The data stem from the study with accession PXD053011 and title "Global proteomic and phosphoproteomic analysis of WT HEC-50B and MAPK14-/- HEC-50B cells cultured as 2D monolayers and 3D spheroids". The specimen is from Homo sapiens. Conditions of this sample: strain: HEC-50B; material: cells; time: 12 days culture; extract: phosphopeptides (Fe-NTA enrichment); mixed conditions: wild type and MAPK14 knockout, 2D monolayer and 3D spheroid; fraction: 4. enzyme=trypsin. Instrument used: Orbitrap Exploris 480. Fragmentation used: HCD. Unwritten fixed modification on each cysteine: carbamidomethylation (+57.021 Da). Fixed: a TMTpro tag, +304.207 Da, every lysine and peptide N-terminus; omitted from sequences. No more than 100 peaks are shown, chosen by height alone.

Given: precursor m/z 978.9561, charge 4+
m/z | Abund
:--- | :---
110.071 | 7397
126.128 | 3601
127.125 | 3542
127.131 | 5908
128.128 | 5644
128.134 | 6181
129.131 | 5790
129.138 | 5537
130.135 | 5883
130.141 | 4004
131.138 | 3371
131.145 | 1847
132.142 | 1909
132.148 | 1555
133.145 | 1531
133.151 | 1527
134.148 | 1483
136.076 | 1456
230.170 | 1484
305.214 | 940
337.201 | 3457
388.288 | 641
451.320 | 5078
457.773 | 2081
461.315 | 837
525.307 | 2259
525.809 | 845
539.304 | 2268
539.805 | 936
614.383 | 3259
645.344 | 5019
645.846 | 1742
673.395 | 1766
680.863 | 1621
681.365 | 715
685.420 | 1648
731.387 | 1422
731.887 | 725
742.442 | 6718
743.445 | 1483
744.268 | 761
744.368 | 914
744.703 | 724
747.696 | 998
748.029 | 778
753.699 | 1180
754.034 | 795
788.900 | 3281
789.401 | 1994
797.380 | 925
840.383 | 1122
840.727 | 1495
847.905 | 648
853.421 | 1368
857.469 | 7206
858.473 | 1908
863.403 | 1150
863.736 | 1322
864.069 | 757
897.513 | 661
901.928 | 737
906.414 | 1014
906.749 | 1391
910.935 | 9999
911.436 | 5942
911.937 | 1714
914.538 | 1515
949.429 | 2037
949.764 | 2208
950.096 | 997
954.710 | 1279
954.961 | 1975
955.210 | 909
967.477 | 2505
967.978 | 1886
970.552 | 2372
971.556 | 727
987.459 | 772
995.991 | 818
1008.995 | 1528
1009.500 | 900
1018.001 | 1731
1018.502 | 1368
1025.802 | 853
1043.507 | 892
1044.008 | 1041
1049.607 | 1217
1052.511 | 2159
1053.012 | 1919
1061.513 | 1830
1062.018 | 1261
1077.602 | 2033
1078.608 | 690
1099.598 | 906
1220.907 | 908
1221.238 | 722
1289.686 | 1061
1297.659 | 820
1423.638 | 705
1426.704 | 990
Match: RPDIQYPDATDEDITSHMES(ph)EELNGAYK
Probability correct: 35%
Other contenders: RPDIQYPDATDEDITS(ph)HMESEELNGAYK (35%); RPDIQYPDATDEDIT(ph)SHMESEELNGAYK (25%)
From protein: Osteopontin (SPP1, P10451)
Measured neutral mass: 3911.795 Da
Ions assigned, taking the likeliest candidate: 910.935 b13++ | 110.071 imm H | 742.442 y4+ | 128.134 tag reporter | 911.436 b13++ iso1 | 127.131 tag reporter | 130.135 tag reporter | 129.131 tag reporter | 128.128 tag reporter | 129.138 tag reporter | 451.320 y1+ | 645.344 b8++ | 130.141 tag reporter | 126.128 tag reporter | 127.125 tag reporter | 337.201 b3++ | 131.138 tag reporter | 788.900 b11++ | 614.383 y2+ | 967.477 b14++ | 539.304 b6++ | 1052.511 b16-H2O++ | 457.773 b5++ | 1077.602 b6+ | 789.401 b11++ iso1 | 1053.012 b16-H2O++ iso1 | 132.142 tag reporter | 967.978 b14++ iso1 | 131.145 tag reporter | 1061.513 b16++ | 673.395 b3+ | 645.846 b8++ iso1 | 1018.001 b15++ | 911.937 b13++ iso2 | 685.420 y3+ | 680.863 b9++ | 132.148 tag reporter | 133.145 tag reporter | 1008.995 b15-H2O++ | 133.151 tag reporter | 914.538 b5+ | 134.148 tag reporter | 743.445 y4+ iso1 | 136.076 imm Y | 731.387 b10++ | 853.421 b12++ | 1018.502 b15++ iso1 | 1062.018 b16++ iso1 | 1049.607 a6+ | 753.699 b17+++ | 1289.686 b8+ | 305.214 tag ion | 539.805 b6++ iso1 | 797.380 b18+++ | 1009.500 b15-H2O++ iso1 | 461.315 b1+ | 754.034 b17+++ iso1 | 901.928 b13-H2O++ | 731.887 b10++ iso1 | 681.365 b9++ iso1 | 1423.638 b22-H3PO4++ | 1078.608 b6+ iso1 | 897.513 b5-NH3+